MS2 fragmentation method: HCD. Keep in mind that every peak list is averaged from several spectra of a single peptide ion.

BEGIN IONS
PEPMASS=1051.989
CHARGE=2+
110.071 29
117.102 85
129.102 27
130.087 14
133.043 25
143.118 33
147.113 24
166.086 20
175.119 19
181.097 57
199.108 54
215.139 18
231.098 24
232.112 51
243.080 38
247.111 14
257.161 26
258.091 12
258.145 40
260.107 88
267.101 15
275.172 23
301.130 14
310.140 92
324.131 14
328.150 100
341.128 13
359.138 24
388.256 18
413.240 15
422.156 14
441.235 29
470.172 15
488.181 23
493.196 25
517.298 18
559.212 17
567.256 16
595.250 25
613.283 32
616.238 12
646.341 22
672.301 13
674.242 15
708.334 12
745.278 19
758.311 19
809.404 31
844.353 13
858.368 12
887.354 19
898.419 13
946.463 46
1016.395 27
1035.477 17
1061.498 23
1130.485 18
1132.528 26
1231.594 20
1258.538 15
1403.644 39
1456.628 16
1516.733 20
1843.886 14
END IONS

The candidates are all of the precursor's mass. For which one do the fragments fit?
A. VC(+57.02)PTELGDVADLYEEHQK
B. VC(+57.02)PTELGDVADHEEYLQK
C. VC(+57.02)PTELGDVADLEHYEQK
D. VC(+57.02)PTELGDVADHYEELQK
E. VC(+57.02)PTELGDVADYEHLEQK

VC(+57.02)PTELGDVADHYEELQK, choice D.

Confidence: high
What each peak is: imm. H = 110.071, y1-H2O+ = 129.102, y1-NH3+ = 130.087, imm. C(cam) = 133.043, y1+ = 147.113, a2+ = 232.112, y2-H2O+ = 257.161, y2-NH3+ = 258.145, b2+ = 260.107, y2+ = 275.172, internal PTE-H2O = 310.140, internal ADH = 324.131, internal PTE = 328.150, internal C(+57.02)PT-H2O = 341.128, internal C(+57.02)PT = 359.138, y3+ = 388.256, internal YEE = 422.156, internal PTEL = 441.235, internal C(+57.02)PTE = 488.181, y4+ = 517.298, internal HYEE = 559.212, internal PTELGD = 613.283, y5+ = 646.341, y6+ = 809.404, b15++ = 858.368, y7+ = 946.463, y8+ = 1061.498, y9+ = 1132.528, y10+ = 1231.594, y12+ = 1403.644, y13+ = 1516.733, y16+ = 1843.886